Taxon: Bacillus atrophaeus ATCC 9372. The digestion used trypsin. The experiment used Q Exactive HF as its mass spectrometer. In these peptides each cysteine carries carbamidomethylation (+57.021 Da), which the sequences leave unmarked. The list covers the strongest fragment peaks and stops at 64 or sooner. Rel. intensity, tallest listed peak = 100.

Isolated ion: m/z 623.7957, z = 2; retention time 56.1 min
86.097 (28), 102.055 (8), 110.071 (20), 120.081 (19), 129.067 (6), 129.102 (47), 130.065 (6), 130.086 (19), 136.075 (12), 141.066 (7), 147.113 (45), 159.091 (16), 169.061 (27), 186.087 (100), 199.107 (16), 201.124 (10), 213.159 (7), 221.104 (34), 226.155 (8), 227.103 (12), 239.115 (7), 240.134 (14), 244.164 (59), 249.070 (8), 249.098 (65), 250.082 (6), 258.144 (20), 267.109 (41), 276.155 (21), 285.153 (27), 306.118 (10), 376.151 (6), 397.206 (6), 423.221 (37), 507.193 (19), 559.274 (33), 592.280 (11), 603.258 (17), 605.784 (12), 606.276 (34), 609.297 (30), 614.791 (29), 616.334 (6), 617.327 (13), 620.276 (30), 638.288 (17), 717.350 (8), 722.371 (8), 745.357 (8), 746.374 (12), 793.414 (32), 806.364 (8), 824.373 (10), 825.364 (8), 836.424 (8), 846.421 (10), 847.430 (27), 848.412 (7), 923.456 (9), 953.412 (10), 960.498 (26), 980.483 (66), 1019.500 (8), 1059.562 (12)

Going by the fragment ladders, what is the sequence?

With m/z 623.7957 and charge 2+, the precursor has a neutral mass of 1245.577 Da.

y series | from C-terminus | start H2O + H+ (19.018):
y1 147.113: +128.095 = K
y2 276.155: +129.042 = E
y3 423.221: +147.066 = F
y4 609.297: +186.076 = W
y6 836.424: +227.127 = perhaps A + R, or L/I + N, or Q + V (order unknown)
y7 923.456: +87.032 = S
y8 980.483: +57.027 = G
Subtracting the last y ion from MH+: 266.10 = perhaps E + H (order unknown)

b series, N-terminal residue first, counted from a proton (1.007):
b2 267.109: +266.102 = perhaps E + H (order unknown)
b 638.288: +371.179 = a gap of unknown composition
b 824.373: +186.085 = W
How far from the last b ion to MH+ minus water? 404.20 = a gap of unknown composition

Putting the steps together: (266.102 Da)GS(227.127 Da)WFEK. This is not a full sequence.

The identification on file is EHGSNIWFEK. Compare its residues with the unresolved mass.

Gap 266.102 -> EH (266.102)
Gap 227.127 -> NI (227.127)
Calculated mass 1245.578 Da; observed 1245.577 Da.

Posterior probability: 99%
Assignments:
ion	m/z
imm. L/I	86.097
a1	102.055
imm. H	110.071
imm. F	120.081
y1-H2O	129.102
y1-NH3	130.086
y1	147.113
imm. W	159.091
a2	239.115
b2-H2O	249.098
y2-H2O	258.144
b2	267.109
y2	276.155
b3-H2O	306.118
y3	423.221
b5-H2O	507.193
y9^2	559.274
y4-NH3	592.280
y4	609.297
prec-H2O^2	614.791
b6-H2O	620.276
b6	638.288
b7-H2O	806.364
b7	824.373
y6	836.424
y7	923.456
y8	980.483